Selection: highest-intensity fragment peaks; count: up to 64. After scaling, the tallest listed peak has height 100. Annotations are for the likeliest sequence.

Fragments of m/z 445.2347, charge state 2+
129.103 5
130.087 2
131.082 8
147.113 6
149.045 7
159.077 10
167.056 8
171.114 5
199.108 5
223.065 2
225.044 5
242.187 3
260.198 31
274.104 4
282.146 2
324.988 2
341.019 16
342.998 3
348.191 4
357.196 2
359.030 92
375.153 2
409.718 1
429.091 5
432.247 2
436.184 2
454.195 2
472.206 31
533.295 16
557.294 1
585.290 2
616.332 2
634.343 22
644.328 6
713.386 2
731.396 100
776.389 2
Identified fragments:
147.113  y1+
260.198  y2+
432.247  y4+
533.295  y5+
634.343  y6+
731.396  y7+
409.718  y8++
159.077  b2+
129.103  y1-H2O+
130.087  y1-NH3+
242.187  y2-H2O+
616.332  y6-H2O+
713.386  y7-H2O+
357.196  y7-H2O++
131.082  a2+
171.114  int. PT-CO
199.108  int. PT
274.104  int. TGD
375.153  int. TTGD
472.206  int. PTTGD
585.290  int. PTTGDI
Sequences that fit:
- ASPTTGDIK [90%]
- ASPTSADIK [5%]
The evidence is split between these peptides.
Modifications: none
Mass error: -0.5 ppm
Intensity explained: 62%
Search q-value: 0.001
Order not fixed by the main ion series: G6-D7

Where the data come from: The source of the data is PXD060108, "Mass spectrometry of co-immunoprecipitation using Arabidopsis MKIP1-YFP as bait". The sample originates from Arabidopsis thaliana. Co-immunoprecipitation with anti-YFP beads coupled to shotgun proteomics was used to identify proteins bound to the plastid protein MKIP1 in Arabidopsis lines expressing MKIP1-YFP, with untransformed wild-type (Col-0) plants as controls. Three independent experiments with multiple replicate plants were analysed separately. Sample details: strain: Col-0; extract: anti-YFP co-immunoprecipitate. Enzyme used for proteolysis: trypsin. Note that the instrument was Q Exactive. These are deconvoluted peaks, so an ion of higher charge, the precursor included, can appear at its 1+ m/z.